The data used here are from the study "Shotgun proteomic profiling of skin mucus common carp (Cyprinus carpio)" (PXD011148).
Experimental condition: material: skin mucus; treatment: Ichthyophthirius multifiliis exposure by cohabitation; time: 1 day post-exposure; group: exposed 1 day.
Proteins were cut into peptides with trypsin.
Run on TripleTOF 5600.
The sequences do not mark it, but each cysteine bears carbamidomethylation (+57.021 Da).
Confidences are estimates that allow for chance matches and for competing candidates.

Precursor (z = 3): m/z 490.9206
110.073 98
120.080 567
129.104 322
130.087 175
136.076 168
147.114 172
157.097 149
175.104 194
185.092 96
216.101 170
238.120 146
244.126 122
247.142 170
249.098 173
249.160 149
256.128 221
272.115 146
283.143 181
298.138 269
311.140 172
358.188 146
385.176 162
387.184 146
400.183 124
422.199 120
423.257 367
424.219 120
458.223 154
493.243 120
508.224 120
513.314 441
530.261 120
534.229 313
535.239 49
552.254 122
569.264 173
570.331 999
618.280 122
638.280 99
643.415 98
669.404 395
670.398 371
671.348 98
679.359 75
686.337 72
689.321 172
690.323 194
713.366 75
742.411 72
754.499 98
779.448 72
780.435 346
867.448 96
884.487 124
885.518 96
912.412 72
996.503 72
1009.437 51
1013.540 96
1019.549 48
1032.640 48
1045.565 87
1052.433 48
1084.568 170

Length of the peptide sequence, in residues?
Number of residues: 13.

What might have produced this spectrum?
TTSPAESQVFYLK
Chance of being right: 0.99
Other candidates: none

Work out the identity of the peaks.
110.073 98 ?
120.080 567 F immonium
129.104 322 ?
130.087 175 y1-NH3+
136.076 168 Y immonium
147.114 172 y1+
157.097 149 ?
175.104 194 ?
185.092 96 b2-H2O+
216.101 170 ?
238.120 146 int. SPA-H2O
244.126 122 ?
247.142 170 ?
249.098 173 ?
249.160 149 ?
256.128 221 int. SPA
272.115 146 ?
283.143 181 ?
298.138 269 int. PAE
311.140 172 ?
358.188 146 ?
385.176 162 ?
387.184 146 b4+
400.183 124 ?
422.199 120 ?
423.257 367 y3+
424.219 120 ?
458.223 154 b5+
493.243 120 ?
508.224 120 ?
513.314 441 ?
530.261 120 ?
534.229 313 ?
535.239 49 ?
552.254 122 ?
569.264 173 b6-H2O+
570.331 999 y4+
618.280 122 ?
638.280 99 ?
643.415 98 ?
669.404 395 y5+
670.398 371 ?
671.348 98 ?
679.359 75 ?
686.337 72 ?
689.321 172 ?
690.323 194 ?
713.366 75 ?
742.411 72 ?
754.499 98 ?
779.448 72 ?
780.435 346 y6-NH3+
867.448 96 y7-NH3+
884.487 124 y7+
885.518 96 ?
912.412 72 ?
996.503 72 y8-NH3+
1009.437 51 ?
1013.540 96 y8+
1019.549 48 ?
1032.640 48 ?
1045.565 87 ?
1052.433 48 ?
1084.568 170 y9+